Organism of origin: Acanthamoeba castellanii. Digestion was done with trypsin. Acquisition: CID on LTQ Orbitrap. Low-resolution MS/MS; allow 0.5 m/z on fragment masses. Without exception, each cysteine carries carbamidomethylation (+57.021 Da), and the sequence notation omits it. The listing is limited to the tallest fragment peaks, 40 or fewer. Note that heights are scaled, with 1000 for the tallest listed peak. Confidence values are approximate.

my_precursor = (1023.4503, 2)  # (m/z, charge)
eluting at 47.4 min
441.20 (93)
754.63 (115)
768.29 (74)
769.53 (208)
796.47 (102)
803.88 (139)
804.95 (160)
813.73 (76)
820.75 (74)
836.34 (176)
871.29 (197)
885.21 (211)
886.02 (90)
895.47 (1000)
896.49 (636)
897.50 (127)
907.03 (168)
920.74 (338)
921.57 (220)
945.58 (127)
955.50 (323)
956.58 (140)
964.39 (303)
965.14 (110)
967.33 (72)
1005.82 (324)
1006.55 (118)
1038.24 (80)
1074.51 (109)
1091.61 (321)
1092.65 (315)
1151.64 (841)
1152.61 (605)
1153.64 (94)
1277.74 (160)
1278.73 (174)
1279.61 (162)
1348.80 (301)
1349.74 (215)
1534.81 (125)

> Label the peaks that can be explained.
441.20: y4+
769.53: y8+
955.50: y9+ +W
1151.64: y11+ +PV
796.47: b6+
895.47: b7+ +V
1091.61: b9+ +PV
1277.74: b10+ +W
1348.80: b11+ +A
1534.81: b13+ +GE
885.21: b15++ +AY
920.74: b16++ +A
1074.51: b9-NH3+
896.49: b7+ isotope
956.58: y9+ isotope
1152.61: y11+ isotope
1349.74: b11+ isotope

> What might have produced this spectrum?
FM[Oxidation]DRDDVPVWAGEAYAST
Assignment confidence: confident

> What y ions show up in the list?
y4, y8, y9 and y11.

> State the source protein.
Inosineuridine preferring nucleoside hydrolase family protein (ACA1_101060, L8GG65), residues 89 to 106.